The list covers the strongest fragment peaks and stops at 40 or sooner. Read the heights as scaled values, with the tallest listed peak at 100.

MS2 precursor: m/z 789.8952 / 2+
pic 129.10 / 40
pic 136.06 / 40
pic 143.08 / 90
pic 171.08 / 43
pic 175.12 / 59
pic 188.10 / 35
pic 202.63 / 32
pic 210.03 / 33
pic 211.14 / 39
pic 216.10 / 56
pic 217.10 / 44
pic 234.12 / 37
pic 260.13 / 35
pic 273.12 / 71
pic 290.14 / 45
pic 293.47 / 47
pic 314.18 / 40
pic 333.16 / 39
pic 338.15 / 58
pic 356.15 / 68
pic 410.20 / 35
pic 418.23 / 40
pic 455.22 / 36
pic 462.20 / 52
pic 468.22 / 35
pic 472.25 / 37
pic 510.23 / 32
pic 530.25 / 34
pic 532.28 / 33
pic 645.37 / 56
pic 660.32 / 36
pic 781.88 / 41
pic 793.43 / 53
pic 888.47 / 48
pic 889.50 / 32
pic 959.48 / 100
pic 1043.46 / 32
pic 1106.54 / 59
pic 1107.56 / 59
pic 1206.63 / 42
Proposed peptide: NTGTVFANEINKDR (confidence 0.99)
Mods: none
Molecular formula: C66H107N21O24
Mass error: -2.5 ppm
From protein: SAM-dependent MTase RsmB/NOP-type domain-containing protein (CHLRE_06g273413v5, A0A2K3DNJ8)
Residues: 438-451
Organism: Chlamydomonas reinhardtii
Neutral mass: 1577.776 Da
Order taken from the database: N1-T2, T4-V5, N8-E9
Peak annotations:
175.12 → y(1)
290.14 → y(2)
418.23 → y(3)
532.28 → y(4)
645.37 → y(5)
888.47 → y(7)
959.48 → y(8)
1106.54 → y(9)
216.10 → b(2)
273.12 → b(3)
356.15 → b(4)-18
455.22 → b(5)-18
188.10 → a(2)

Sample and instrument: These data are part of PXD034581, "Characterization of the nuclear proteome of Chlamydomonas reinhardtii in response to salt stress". Sample species: Chlamydomonas reinhardtii. Recorded for this sample: strain: CC-503 cw92 mt+; material: cells; extract: nuclear proteins; medium: TAP medium; time: 24 h. The digestion used trypsin. Run on maXis.